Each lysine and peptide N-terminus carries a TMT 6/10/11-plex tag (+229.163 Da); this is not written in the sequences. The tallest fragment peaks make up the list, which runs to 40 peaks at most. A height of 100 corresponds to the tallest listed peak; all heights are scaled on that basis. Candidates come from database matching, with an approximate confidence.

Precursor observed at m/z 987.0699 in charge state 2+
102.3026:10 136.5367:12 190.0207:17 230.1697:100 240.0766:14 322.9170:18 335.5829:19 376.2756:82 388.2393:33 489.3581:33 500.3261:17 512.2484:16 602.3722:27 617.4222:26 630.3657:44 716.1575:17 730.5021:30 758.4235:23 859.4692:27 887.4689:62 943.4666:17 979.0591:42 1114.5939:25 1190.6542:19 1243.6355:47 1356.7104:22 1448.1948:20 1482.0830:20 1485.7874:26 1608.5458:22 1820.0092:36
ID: GTLEQEVQELQLK
Estimated confidence: 0.99
Molecular formula: C81[13C]8H151N19[15N]2O28; Error: +0.3 ppm; Measured neutral mass: 1972.125 Da; Order taken from the database: G1-T2, L3-E4, V7-Q8
Annotated peaks: y_1+ 376.2756, y_2+ 489.3581, y_3+ 617.4222, y_4+ 730.5021, b_2+ 388.2393, b_4+ 630.3657, b_5+ 758.4235, b_6+ 887.4689, b_8+ 1114.5939, b_9+ 1243.6355, b_10+ 1356.7104, a_4+ 602.3722, a_6+ 859.4692, whole tag 230.1697

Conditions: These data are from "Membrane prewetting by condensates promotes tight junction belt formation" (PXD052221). The biological material was derived from Canis lupus familiaris. APEX2 biotin-phenol labelling, SP3 digestion with trypsin, TMT10plex labelling, high-pH fractionation into 6 fractions, nanoLC on Orbitrap Fusion Lumos, data-dependent acquisition. Sample details: strain: MDCK-II. Proteolytic enzyme: trypsin. These spectra were measured on Orbitrap Fusion Lumos.